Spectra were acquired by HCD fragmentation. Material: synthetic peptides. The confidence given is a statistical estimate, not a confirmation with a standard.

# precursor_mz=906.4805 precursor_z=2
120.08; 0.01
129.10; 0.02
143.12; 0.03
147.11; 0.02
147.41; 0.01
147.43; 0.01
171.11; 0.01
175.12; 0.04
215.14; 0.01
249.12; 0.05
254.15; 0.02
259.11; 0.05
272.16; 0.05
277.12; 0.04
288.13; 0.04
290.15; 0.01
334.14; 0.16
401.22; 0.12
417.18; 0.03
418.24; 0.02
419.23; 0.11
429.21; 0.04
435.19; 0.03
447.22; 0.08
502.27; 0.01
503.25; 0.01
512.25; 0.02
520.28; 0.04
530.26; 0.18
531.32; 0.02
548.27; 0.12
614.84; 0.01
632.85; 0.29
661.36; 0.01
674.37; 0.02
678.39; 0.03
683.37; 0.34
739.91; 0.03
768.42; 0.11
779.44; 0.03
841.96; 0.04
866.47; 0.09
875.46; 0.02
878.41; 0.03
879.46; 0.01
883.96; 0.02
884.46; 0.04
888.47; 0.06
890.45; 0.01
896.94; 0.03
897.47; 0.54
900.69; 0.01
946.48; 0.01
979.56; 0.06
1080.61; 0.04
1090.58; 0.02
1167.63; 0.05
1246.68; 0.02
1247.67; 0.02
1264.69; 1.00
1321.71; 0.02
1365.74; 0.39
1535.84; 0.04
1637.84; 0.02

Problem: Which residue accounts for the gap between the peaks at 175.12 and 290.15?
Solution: The two peaks differ by 115.03; this matches aspartate (D), residue mass 115.03.

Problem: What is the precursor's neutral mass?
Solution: Neutral mass = 2 × (m/z − 1.00728) = 1810.946 Da.

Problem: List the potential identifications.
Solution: EFGITPSTLSTFLKDR (0.99)

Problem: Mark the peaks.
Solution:
imm(F): 120.08
internal GI-CO: 143.12
internal GI: 171.11
y1: 175.12
internal IT: 215.14
a2: 249.12
internal GIT-H2O: 254.15
b2-H2O: 259.11
internal GIT: 272.16
b2: 277.12
y2: 290.15
b3: 334.14
y3-NH3: 401.22
y3: 418.24
a4: 419.23
b4-H2O: 429.21
b4: 447.22
a5: 520.28
b5-H2O: 530.26
y4: 531.32
b5: 548.27
y11^2: 632.85
y12-H2O^2: 674.37
y5: 678.39
y12^2: 683.37
y13^2: 739.91
y14^2: 768.42
y6: 779.44
y15^2: 841.96
y7: 866.47
precursor-H2O^2: 897.47
b9: 946.48
y8: 979.56
y9: 1080.61
y10: 1167.63
y11-H2O: 1246.68
y11-NH3: 1247.67
y11: 1264.69
y12: 1365.74
y14: 1535.84
b15: 1637.84

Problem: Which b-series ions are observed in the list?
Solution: b2, b3, b4, b5, b9 and b15.

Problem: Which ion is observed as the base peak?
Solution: m/z 1264.69 is y11: the last 11 residues (PSTLSTFLKDR), charge 1+.

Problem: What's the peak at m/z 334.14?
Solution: Assignment for m/z 334.14: b3, i.e. the first 3 residues (EFG), charge 1+.

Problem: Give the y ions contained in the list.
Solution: y1, y2, y3, y4, y5, y6, y7, y8, y9, y10, y11, y12, y13, y14 and y15.